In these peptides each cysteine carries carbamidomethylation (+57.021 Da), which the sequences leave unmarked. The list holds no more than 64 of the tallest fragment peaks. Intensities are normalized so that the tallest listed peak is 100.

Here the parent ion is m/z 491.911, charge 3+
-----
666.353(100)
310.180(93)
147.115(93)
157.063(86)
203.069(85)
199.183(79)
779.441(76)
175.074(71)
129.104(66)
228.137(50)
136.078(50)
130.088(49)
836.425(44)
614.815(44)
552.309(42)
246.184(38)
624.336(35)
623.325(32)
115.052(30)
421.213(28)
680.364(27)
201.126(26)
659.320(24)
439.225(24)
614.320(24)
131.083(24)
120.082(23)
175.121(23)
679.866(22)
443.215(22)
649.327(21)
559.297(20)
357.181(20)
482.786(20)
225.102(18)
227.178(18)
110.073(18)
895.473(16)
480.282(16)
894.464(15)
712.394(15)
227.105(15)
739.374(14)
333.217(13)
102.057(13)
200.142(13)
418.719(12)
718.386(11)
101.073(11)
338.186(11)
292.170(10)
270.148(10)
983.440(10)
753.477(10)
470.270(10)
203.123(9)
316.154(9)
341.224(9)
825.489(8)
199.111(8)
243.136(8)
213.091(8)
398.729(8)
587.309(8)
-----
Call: NGESHLPDGSFSVK
P(correct): 0.99
Matched intensity: 24%; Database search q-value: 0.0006; Species: Carnobacterium maltaromaticum; Neutral mass: 1472.711 Da; Residues whose order the peaks leave open: N1-E3, S4-L6, G9-S10
Peak labels: 147.115 [y1], 129.104 [y1-H2O], 130.088 [y1-NH3], 836.425 [y8], 246.184 [y2], 624.336 [y6], 120.082 [F immonium], 110.073 [H immonium], 480.282 [y4], 739.374 [y7], 333.217 [y3], 102.057 [E immonium], 418.719 [y8(2+)], 587.309 [y11(2+)]

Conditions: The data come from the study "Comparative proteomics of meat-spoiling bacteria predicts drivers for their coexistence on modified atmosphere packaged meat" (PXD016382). Sample details: material: bacterial cells; medium: meat simulation medium; time: exponential growth phase. The sample was digested using trypsin. Instrument: Q Exactive HF-X, HCD.